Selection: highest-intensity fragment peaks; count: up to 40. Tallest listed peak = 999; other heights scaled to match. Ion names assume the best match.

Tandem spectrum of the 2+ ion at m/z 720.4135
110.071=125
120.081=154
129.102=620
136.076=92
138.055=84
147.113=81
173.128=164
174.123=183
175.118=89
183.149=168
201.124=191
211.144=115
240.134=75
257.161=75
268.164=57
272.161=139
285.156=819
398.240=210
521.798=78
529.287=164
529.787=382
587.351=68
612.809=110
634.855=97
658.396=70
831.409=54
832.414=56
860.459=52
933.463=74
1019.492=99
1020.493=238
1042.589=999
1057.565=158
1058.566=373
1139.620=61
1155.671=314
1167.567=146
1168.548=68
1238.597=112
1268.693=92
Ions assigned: 147.11 (y1 +K), 587.35 (y6), 1042.59 (y11), 521.80 (y11^2+), 1155.67 (y12 +L), 285.16 (b2 +[Carbamidomethyl]-VQ), 398.24 (b3 +L), 129.10 (a1), 257.16 (a2), 173.13 (internal SL-CO), 183.15 (internal LP-CO), 201.12 (internal SL), 211.14 (internal LP), 272.16 (internal SLA)
Proposed sequence: [Carbamidomethyl]-VQLPSSLAAGAQLK (40%)

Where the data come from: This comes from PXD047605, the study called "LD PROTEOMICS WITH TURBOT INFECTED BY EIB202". Biological source: Scophthalmus maximus. Sample details: material: liver lipid droplets; time: 48 hours post-injection; treatment: PBS injection (control). Digestion protease: trypsin. The peptide ions were fragmented by HCD; the mass spectrometer was Q Exactive HF.